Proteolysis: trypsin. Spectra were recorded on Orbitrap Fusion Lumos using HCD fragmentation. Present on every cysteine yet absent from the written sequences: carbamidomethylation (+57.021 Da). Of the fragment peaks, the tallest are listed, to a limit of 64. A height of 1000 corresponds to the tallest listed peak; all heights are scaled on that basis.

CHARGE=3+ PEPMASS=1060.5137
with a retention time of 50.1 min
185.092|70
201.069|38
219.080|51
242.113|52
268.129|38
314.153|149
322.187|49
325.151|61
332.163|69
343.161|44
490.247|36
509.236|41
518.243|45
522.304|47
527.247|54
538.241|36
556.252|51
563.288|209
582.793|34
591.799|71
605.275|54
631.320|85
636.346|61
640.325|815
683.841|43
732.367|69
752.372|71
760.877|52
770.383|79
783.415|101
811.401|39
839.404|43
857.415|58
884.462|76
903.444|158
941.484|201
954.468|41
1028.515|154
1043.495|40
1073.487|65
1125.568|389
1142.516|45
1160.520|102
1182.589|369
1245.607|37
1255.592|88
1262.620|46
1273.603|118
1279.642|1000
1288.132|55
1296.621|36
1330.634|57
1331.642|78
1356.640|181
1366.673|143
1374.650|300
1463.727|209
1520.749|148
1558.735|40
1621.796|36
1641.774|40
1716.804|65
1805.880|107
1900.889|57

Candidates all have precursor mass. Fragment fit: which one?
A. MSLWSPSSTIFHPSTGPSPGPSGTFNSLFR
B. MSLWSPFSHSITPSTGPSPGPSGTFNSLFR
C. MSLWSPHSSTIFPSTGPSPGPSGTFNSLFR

The answer is B, MSLWSPFSHSITPSTGPSPGPSGTFNSLFR. Matched b and y ion counts: 33 for A, 36 for B and 33 for C.

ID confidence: 99%
Peak assignments: 185.092 -> internal SP; 201.069 -> b2-18; 219.080 -> b2; 242.113 -> internal GPS; 314.153 -> b3-18; 322.187 -> y2; 332.163 -> b3; 343.161 -> internal PSTG; 490.247 -> a4; 518.243 -> b4; 522.304 -> y4; 527.247 -> internal PSTGPS; 556.252 -> internal PFSHS; 563.288 -> y10^2+; 582.793 -> y11-18^2+; 591.799 -> y11^2+; 605.275 -> b5; 631.320 -> y12-18^2+; 636.346 -> y5; 640.325 -> y12^2+; 683.841 -> y13^2+; 732.367 -> y14^2+; 760.877 -> y15^2+; 783.415 -> y6; 811.401 -> y16^2+; 884.462 -> y7; 903.444 -> y18^2+; 941.484 -> y8; 1028.515 -> y9; 1073.487 -> b9; 1125.568 -> y10; 1142.516 -> b10-18; 1160.520 -> b10; 1182.589 -> y11; 1245.607 -> a11; 1255.592 -> b11-18; 1262.620 -> y12-17; 1273.603 -> b11; 1279.642 -> y12; 1288.132 -> y25^2+; 1331.642 -> y26^2+; 1356.640 -> b12-18; 1366.673 -> y13; 1374.650 -> b12; 1463.727 -> y14; 1520.749 -> y15; 1558.735 -> b14; 1621.796 -> y16; 1641.774 -> b15-18; 1716.804 -> b16; 1805.880 -> y18; 1900.889 -> b18